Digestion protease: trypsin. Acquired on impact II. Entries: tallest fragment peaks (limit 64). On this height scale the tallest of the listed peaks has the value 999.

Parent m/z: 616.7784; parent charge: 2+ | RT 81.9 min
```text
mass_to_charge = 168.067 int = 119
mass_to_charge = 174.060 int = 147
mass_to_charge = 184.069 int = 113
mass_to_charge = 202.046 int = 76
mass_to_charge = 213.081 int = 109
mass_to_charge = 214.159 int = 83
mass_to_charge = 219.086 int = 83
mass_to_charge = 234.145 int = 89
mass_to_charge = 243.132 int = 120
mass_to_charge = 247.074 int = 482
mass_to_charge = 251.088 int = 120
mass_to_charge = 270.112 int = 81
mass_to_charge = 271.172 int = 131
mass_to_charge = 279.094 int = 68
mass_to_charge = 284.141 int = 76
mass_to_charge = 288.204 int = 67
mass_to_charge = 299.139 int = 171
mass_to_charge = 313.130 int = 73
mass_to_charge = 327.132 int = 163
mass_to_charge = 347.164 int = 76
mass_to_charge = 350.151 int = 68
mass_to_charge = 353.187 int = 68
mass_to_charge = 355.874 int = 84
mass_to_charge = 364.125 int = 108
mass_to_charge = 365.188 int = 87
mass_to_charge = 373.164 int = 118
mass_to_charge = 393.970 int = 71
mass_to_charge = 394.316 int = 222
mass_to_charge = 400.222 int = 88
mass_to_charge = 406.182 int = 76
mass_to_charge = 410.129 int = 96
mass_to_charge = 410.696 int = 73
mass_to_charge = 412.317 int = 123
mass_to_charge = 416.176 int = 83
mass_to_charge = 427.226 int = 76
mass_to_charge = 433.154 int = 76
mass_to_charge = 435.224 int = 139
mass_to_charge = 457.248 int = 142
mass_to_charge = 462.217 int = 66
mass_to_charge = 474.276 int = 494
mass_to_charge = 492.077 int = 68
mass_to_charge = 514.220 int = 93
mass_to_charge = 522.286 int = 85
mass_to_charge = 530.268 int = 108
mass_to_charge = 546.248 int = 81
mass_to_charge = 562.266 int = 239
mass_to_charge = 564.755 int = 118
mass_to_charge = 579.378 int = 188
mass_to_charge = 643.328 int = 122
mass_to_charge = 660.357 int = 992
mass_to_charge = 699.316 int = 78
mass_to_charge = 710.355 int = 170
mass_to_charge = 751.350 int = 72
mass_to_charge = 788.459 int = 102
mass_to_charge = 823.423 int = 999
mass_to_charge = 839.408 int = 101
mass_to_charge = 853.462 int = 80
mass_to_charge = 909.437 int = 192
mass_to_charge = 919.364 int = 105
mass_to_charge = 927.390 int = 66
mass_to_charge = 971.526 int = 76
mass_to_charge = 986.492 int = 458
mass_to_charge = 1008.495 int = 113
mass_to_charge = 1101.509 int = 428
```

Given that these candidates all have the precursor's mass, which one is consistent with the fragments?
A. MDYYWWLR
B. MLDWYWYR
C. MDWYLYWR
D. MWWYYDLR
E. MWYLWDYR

MDYYWWLR, option A.

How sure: high
Assignments: 288.204 y2+ | 474.276 y3+ | 660.357 y4+ | 823.423 y5+ | 986.492 y6+ | 1101.509 y7+ | 247.074 b2+ | 271.172 y2-NH3+ | 457.248 y3-NH3+ | 643.328 y4-NH3+ | 279.094 int. DY | 299.139 int. YY-CO | 327.132 int. YY | 350.151 int. YW | 373.164 int. WW